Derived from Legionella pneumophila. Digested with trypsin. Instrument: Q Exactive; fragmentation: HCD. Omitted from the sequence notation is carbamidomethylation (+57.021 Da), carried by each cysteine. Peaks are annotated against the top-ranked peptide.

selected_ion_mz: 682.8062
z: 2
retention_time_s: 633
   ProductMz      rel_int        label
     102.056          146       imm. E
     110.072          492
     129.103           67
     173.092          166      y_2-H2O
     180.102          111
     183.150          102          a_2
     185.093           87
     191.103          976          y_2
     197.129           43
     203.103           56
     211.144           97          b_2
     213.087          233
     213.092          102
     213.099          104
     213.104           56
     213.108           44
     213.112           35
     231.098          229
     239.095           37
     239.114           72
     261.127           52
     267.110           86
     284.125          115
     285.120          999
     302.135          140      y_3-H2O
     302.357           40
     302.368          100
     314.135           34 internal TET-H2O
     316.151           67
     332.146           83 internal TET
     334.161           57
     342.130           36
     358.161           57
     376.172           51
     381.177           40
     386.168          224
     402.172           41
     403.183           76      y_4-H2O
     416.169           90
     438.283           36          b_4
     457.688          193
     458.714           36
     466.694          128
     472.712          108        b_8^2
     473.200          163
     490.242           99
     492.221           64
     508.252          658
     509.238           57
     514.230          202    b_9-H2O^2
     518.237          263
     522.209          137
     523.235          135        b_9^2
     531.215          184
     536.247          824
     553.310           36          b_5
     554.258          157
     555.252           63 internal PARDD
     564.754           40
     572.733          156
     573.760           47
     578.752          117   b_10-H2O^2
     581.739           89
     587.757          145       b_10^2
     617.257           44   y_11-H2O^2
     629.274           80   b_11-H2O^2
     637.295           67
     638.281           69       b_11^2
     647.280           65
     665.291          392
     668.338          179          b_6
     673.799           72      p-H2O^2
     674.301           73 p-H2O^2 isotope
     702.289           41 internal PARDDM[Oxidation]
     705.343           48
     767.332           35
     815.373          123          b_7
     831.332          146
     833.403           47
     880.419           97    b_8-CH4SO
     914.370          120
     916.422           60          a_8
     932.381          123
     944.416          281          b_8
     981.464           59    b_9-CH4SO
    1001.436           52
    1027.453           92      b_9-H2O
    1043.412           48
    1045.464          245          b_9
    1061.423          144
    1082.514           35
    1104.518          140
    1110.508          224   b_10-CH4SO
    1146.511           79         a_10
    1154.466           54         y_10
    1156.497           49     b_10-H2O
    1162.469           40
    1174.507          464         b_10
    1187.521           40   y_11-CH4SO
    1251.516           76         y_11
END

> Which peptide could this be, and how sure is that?
#1 IPARDDM[Oxidation]ETETA, probability 99%

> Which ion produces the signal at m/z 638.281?
The peak at m/z 638.281 is assigned to b_11^2, which represents the first 11 residues (IPARDDMETET), charge 2+.